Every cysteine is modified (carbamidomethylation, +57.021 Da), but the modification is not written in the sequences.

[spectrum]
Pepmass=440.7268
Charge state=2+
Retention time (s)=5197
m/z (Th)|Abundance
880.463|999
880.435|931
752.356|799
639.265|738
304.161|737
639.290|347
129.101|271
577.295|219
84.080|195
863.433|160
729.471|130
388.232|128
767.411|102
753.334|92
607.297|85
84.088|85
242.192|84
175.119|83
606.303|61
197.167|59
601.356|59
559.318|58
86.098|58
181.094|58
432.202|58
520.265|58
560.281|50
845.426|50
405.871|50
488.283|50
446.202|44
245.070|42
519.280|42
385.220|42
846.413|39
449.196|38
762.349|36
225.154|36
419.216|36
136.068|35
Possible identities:
#1 KLGYDER | highly likely, 95%
PTMs: none; Elemental formula: C38H61N11O13; Intensity explained: 29%; From protein: SAM-dependent methyltransferase (AM496_03225, A0ABD4B6Y4); Residues: 338-344
Matched peaks: imm K-NH3 at 84.080; imm L/I at 86.098; y1 at 175.119; y2 at 304.161; b5 at 577.295; y6 at 752.356

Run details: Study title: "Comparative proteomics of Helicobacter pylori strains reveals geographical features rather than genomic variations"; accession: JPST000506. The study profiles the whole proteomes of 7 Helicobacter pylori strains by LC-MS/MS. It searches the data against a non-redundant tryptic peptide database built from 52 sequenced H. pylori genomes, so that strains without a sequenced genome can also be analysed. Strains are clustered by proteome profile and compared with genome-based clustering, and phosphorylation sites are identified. Sample details: organism: Helicobacter pylori. Digestion was done with trypsin.